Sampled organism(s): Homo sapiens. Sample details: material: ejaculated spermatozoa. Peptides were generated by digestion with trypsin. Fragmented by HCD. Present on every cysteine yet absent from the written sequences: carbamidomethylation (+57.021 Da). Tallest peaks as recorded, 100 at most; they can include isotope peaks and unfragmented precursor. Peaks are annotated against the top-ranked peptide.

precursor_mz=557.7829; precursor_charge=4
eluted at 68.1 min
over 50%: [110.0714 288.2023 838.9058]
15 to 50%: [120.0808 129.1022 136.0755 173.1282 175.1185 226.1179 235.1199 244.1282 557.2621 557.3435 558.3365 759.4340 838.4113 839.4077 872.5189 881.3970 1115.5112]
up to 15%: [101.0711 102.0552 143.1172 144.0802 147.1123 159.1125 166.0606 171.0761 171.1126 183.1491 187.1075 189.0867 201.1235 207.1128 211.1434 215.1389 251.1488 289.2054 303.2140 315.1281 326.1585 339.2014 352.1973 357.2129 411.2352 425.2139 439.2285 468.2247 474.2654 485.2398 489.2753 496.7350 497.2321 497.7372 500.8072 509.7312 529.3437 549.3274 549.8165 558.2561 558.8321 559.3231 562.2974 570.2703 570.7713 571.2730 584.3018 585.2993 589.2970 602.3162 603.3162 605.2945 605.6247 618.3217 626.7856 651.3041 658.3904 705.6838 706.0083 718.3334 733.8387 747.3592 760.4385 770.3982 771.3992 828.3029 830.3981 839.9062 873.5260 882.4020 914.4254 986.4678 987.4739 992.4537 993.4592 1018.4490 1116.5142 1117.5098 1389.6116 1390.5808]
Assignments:
102.0552,imm. E
110.0714,imm. H
136.0755,imm. Y
171.0761,int(ST-H2O)
173.1282,a2
175.1185,y1
183.1491,int(PI-CO)
189.0867,int(ST)
201.1235,b2
211.1434,int(PI)
215.1389,int(TL)
235.1199,int(HP)
251.1488,int(LH)
288.2023,y2
289.2054,y2 M+1
352.1973,int(TLH)
439.2285,int(STLH)
474.2654,y4
509.7312,y8^2+
562.2974,int(PIVN(+0.98)H)
589.2970,y5
605.2945,y15^3+
605.6247,y15^3+ M+1
626.7856,y10^2+
705.6838,y18^3+
718.3334,y6
733.8387,y12^2+
830.3981,y14-NH3^2+
838.9058,y14^2+
839.4077,y14^2+ M+1
839.9062,y14^2+ M+2
881.3970,y7
882.4020,y7 M+1
1018.4490,y8
1115.5112,y9
1116.5142,y9 M+1
1117.5098,y9 M+2
Sequences that fit: {"LSTLHPIVN(+0.98)HPHYEDADLR": 0.99}
Modified residues: deamidation on N9
Chemical formula: C99H150N28O31
Calculated mass: 2227.1022 Da
Organism: Homo sapiens